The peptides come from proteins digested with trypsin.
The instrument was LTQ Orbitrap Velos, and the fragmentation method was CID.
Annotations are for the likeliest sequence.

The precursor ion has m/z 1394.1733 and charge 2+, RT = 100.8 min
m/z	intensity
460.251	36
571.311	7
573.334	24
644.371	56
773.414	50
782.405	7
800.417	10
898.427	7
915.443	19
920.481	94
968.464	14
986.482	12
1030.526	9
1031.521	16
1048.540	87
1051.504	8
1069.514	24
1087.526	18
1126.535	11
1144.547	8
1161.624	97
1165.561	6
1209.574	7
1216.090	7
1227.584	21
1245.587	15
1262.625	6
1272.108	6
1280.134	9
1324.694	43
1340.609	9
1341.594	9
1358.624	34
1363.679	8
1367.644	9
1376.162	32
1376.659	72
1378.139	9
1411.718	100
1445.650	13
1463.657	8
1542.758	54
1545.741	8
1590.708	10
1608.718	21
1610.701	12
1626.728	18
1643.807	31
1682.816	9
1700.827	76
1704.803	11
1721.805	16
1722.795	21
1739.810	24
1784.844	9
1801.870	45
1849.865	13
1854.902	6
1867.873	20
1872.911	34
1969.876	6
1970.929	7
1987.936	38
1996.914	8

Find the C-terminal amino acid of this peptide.
Arginine, i.e. R.

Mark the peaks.
y4 at 460.251; y5 +L at 573.334; y6 +A at 644.371; y7 +E at 773.414; y8 +F at 920.481; y9 +Q at 1048.540; y10 +L at 1161.624; y11 +Y at 1324.694; y12 +S at 1411.718; y13 +M at 1542.758; y14 +T at 1643.807; y15 +G at 1700.827; y16 +T at 1801.870; y17 +A at 1872.911; y18 +D at 1987.936; y21++ +LTQ at 1165.561; y22++ +T at 1216.090; b5 at 571.311; b7 +TQ at 800.417; b8 +D at 915.443; b9 +A at 986.482; b10 +T at 1087.526; b11 +G at 1144.547; b12 +T at 1245.587; b14 +MS at 1463.657; b15 +Y at 1626.728; b16 +L at 1739.810; b17 +Q at 1867.873; y9-H2O at 1030.526; y9-NH3 at 1031.521; y15-H2O at 1682.816; y16-NH3 at 1784.844; y17-H2O at 1854.902; y18-NH3 at 1970.929; b7-H2O at 782.405; b9-H2O at 968.464; b10-H2O at 1069.514; b11-H2O at 1126.535; b12-H2O at 1227.584; b13-H2O at 1358.624; b14-H2O at 1445.650; b15-H2O at 1608.718; b16-H2O at 1721.805; b16-NH3 at 1722.795; b17-H2O at 1849.865; b18-H2O at 1996.914

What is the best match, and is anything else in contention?
IDQTLTQDATGTMSYLQFEALGLDR (confident)